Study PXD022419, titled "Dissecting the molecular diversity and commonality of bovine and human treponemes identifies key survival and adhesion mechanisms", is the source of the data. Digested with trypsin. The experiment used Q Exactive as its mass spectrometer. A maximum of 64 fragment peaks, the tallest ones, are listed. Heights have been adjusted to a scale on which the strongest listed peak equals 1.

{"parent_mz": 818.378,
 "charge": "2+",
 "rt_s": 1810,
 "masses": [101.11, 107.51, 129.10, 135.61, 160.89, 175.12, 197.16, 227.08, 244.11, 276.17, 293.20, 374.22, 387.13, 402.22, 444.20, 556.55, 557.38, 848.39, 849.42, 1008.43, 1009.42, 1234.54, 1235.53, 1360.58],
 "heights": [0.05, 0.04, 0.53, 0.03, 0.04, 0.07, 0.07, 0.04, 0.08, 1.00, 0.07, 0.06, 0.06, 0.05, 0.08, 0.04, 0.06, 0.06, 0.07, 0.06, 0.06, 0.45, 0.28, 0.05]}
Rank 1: KIC[Carbamidomethyl]PEC[Carbamidomethyl]GGELTDTR
Confidence in the match: 90%
Other candidates: none in contention
Modified residues: carbamidomethylation on C3 and carbamidomethylation on C6
Calculated mass: 1634.7392 Da
Intensity explained: 54%
Protein: Glycine--tRNA ligase (glyQS, A0A0B7GZ58)
Protein positions: 115-128
Residues the ladder does not order: K1-C3, P4-E5, C6-D12
Peak identities: 101.11 a1, 175.12 y1, 276.17 y2, 374.22 a3, 387.13 int C[Carbamidomethyl]PE, 402.22 b3, 1008.43 y9, 1234.54 y11, 1360.58 b12